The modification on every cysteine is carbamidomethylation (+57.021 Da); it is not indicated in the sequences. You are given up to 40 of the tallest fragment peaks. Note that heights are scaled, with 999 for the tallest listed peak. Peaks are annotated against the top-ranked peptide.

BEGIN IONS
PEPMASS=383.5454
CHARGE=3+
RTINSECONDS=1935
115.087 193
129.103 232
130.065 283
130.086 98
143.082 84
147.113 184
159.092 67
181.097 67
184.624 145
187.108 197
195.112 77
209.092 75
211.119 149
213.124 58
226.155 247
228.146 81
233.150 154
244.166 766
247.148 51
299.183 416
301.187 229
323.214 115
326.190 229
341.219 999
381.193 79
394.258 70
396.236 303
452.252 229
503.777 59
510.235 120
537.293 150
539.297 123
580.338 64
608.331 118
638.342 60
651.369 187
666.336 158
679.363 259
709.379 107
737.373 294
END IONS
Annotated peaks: {"115.09": "a2", "129.10": "y1-H2O", "130.09": "y1-NH3", "143.08": "b2", "147.11": "y1", "159.09": "W immonium", "195.11": "internal PP", "226.16": "y2-H2O", "228.15": "internal AR", "244.17": "y2", "247.15": "b5²⁺", "299.18": "b3", "341.22": "y3", "381.19": "internal PPW", "396.24": "b4", "452.25": "y4-H2O", "503.78": "y8²⁺", "510.24": "internal PPWE", "537.29": "internal RPPW", "539.30": "y9²⁺", "651.37": "a6", "679.36": "b6"}
Hits:
  AARPPWEPPK (confident)
Modifications: none; Molecular formula: C54H81N15O13; Monoisotopic mass: 1147.6138 Da; Precursor error: +0.5 ppm; Species: Homo sapiens; Precursor neutral mass: 1147.614 Da; Residues whose order the peaks leave open: none

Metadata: Taxon: Homo sapiens. Peptides were generated by digestion with trypsin. For these spectra the fragmentation method was HCD.